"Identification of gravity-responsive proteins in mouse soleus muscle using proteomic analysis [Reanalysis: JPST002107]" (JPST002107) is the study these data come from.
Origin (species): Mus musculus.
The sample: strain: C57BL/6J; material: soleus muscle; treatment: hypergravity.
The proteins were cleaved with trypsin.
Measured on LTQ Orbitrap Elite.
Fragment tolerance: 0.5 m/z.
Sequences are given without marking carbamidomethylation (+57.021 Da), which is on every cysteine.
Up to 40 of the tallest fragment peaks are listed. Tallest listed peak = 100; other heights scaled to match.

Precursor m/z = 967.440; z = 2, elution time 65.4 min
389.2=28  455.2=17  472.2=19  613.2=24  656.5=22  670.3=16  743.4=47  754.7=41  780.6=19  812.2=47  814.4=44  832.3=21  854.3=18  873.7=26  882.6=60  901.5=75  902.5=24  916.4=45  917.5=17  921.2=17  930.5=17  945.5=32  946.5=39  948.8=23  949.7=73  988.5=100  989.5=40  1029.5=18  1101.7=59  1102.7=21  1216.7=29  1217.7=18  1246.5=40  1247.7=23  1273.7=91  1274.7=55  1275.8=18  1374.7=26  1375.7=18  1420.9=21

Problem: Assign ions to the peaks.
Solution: 455.2 [y(4)] | 613.2 [y(6)] | 916.4 [y(9)] | 1029.5 [y(10)] | 1246.5 [y(12)] | 1374.7 [y(14)] | 780.6 [y(16)^2+] | 854.3 [y(17)^2+] | 882.6 [y(18)^2+] | 670.3 [b(8)-18] | 917.5 [y(9) isotope] | 1247.7 [y(12) isotope] | 1375.7 [y(14) isotope]

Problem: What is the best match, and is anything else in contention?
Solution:
* GIGFGQGAGCLSTDTGEHLG: 0.99

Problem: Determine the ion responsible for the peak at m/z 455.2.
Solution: The ion observed at m/z 455.2 is y(4). It represents the last 4 residues (EHLG), charge 1+.